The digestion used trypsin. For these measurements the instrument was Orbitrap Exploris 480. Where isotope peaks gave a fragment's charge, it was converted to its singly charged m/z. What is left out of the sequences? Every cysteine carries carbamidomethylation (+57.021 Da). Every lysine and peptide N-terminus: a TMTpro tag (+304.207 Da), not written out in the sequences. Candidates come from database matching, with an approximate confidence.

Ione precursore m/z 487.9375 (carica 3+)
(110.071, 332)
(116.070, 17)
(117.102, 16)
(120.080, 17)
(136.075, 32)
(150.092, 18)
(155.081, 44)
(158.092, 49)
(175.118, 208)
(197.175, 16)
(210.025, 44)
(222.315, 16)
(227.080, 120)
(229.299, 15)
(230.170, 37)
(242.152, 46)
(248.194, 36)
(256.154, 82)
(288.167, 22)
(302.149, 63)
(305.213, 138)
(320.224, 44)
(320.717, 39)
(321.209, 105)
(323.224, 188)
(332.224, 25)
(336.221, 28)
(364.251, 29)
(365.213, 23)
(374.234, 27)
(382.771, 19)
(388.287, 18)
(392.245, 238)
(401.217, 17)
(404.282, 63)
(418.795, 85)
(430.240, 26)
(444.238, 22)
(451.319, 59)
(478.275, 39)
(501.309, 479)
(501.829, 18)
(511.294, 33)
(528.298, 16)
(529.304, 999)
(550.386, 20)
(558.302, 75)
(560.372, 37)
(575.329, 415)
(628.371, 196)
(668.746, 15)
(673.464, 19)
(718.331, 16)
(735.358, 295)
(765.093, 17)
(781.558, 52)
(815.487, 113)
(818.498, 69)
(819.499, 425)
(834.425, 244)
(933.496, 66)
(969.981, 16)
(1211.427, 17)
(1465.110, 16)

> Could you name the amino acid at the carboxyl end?
Arginine [R].

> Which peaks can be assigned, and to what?
110.071 → imm. H
120.080 → imm. F
155.081 → internal PG
158.092 → y1-NH3+
175.118 → y1+
256.154 → b2-H2O++
288.167 → y5++
302.149 → internal PGF
305.213 → intact tag
364.251 → a1+
392.245 → b1+
401.217 → internal PGFV
444.238 → b5++
478.275 → y4+
501.309 → a2+
511.294 → b2-H2O+
529.304 → b2+
558.302 → y5-NH3+
575.329 → y5+
628.371 → b3+
718.331 → y6-NH3+
735.358 → y6+
834.425 → y7+
933.496 → y8+

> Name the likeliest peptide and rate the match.
SHVVCPGFVR - very high, 99%